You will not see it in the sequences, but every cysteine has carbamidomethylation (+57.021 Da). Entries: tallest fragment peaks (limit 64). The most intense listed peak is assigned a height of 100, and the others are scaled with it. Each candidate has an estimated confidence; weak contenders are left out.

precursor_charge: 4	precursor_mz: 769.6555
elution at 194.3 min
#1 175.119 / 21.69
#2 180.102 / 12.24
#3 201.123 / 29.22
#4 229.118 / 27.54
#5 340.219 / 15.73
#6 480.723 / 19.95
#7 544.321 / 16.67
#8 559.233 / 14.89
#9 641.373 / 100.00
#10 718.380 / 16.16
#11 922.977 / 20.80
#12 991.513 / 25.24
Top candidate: VEGGTDVNFGALTNQLLQHLAQQPGAQIR [60%]
Neutral mass: 3074.593 Da
Annotated peaks: y1+ at 175.119; y5+ at 544.321; y6+ at 641.373; b2+ at 229.118; b6+ at 559.233; a2+ at 201.123

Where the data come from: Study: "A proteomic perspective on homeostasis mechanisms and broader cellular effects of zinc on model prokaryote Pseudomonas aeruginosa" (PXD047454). The biological material was derived from Pseudomonas aeruginosa PAO1. Experimental condition: material: cells; medium: M9 minimal medium; time: 16 h (mid-log phase). The proteins underwent trypsin digestion. Recorded on Q Exactive.